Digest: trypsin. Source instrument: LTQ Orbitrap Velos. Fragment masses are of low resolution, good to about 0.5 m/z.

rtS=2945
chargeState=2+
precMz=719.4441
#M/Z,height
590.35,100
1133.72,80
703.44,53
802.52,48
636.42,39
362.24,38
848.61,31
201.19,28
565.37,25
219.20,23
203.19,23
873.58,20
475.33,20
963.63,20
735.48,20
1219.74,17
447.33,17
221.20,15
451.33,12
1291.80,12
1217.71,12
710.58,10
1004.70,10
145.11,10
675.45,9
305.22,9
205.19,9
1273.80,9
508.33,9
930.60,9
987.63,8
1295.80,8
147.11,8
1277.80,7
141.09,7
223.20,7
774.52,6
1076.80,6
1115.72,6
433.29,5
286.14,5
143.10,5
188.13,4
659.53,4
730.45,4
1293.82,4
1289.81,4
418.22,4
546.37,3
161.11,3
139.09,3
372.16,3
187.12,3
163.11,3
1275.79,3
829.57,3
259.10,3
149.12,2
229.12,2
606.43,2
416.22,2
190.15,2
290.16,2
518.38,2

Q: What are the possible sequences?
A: (itraq8)-GIDLVAGGK(itraq8) [99%]

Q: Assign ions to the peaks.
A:
b(1): 362.24
y(1)-H2O: 433.29
a(2): 447.33
y(1): 451.33
b(2): 475.33
y(2): 508.33
y(3): 565.37
b(3): 590.35
y(4): 636.42
a(4): 675.45
b(4): 703.44
precursor-H2O²⁺: 710.58
y(5): 735.48
a(5): 774.52
b(5): 802.52
y(6): 848.61
b(6): 873.58
b(7): 930.60
y(7): 963.63
b(8): 987.63
y(8): 1076.80

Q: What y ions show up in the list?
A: y1, y2, y3, y4, y5, y6, y7 and y8.

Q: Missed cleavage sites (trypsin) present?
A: No missed cleavages.

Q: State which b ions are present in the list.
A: b1, b2, b3, b4, b5, b6, b7 and b8.

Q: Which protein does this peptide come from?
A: 60S ribosomal protein L18-2 (RPL18B_1, A0A438IMC0), residues 240 to 248; number of other genes with the same peptide: 9.